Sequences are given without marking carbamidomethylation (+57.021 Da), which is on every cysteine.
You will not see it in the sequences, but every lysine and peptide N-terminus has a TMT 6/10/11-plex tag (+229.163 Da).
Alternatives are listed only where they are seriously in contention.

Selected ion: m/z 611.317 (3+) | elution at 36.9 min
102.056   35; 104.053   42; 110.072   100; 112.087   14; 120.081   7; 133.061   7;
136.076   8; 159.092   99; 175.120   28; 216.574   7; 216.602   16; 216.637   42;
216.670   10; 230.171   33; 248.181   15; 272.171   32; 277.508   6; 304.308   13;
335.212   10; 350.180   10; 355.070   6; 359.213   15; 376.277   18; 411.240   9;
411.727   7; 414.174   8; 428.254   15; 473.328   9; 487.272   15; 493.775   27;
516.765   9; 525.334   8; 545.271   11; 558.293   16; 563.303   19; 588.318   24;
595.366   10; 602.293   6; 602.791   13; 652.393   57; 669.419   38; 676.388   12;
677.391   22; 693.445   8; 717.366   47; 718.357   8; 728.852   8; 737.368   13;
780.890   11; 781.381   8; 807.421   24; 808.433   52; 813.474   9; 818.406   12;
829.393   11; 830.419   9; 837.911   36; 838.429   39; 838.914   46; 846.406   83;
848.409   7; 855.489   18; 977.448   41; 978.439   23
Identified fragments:
ion	m/z
y1	175.12
y2	272.17
y6	669.42
y6²⁺	335.21
y7	855.49
y7²⁺	428.25
y8²⁺	493.78
y9²⁺	558.29
y12²⁺	737.37
b1	359.21
b2	487.27
b3	588.32
b4	717.37
b5	846.41
b6	977.45
b11²⁺	780.89
y5-NH3	595.37
y6-NH3	652.39
y12-NH3²⁺	728.85
a5	818.41
immonium E	102.06
immonium M	104.05
immonium R-NH3	112.09
immonium W	159.09
tag ion	230.17
Matches:
1) EQTEEMWGALRPR - confident
Modifications: only the fixed ones
Molecular formula: C76[13C]4H127N22[15N]O24S
Share of listed intensity explained: 52%
Cleavages seen: 9 of 12
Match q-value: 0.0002
From protein: Di-N-acetylchitobiase (Ctbs, Q01460)
Position in protein: 354-366
Stretches of unproven order: G8-R11

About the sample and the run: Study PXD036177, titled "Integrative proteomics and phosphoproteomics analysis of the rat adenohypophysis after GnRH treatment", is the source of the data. The biological source of the sample is Rattus norvegicus. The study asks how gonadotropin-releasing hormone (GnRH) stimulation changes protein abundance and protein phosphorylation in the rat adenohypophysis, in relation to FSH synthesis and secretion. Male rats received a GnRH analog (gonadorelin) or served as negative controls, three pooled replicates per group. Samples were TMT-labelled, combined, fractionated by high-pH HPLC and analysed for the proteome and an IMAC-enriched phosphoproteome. The sample: material: adenohypophysis; multiplexed conditions: negative control and GnRH (gonadorelin) treated. Cleavage enzyme: trypsin. Spectra were recorded on Q Exactive HF using HCD fragmentation.